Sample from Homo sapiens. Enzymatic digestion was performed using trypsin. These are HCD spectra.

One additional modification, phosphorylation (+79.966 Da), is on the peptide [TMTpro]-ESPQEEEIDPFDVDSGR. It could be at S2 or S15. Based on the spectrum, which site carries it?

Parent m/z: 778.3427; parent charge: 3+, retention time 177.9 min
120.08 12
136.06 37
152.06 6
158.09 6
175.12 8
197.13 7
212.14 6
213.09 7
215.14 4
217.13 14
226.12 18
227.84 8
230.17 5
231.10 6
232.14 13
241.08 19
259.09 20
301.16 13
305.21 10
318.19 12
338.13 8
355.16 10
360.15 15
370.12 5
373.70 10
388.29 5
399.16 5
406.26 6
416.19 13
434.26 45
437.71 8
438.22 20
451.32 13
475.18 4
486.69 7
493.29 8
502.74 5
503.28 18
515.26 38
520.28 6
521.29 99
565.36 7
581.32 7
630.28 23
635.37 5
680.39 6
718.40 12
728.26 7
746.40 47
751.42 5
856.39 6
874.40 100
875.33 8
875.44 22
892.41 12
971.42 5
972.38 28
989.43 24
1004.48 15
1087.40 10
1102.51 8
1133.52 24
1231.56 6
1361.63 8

A modification at S15 accounts for b2 at 521.29, b4 at 746.40 and y8 at 972.38, whereas one at S2 does not. Modified at S15: [TMTpro]-ESPQEEEIDPFDVDS[Phospho]GR.

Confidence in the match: confident, 99%
Annotation:
- 175.12: y1
- 232.14: y2
- 728.26: y6
- 875.33: y7
- 972.38: y8
- 486.69: y8^2
- 1087.40: y9
- 434.26: b1
- 521.29: b2
- 746.40: b4
- 875.44: b5
- 1004.48: b6
- 1133.52: b7
- 1361.63: b9
- 158.09: y1-NH3
- 301.16: y3-H3PO4
- 416.19: y4-H3PO4
- 515.26: y5-H3PO4
- 630.28: y6-H3PO4
- 874.40: y8-H3PO4
- 437.71: y8-H3PO4^2
- 989.43: y9-H3PO4
- 1102.51: y10-H3PO4
- 1231.56: y11-H3PO4
- 503.28: b2-H2O
- 406.26: a1
- 493.29: a2
- 718.40: a4
- 213.09: DP internal
- 226.12: PQ internal
- 231.10: EE-CO internal
- 241.08: EE-H2O internal
- 259.09: EE internal
- 355.16: PQE internal
- 360.15: DPF internal
- 475.18: DPFD internal
- 120.08: imm. F
- 305.21: cleaved tag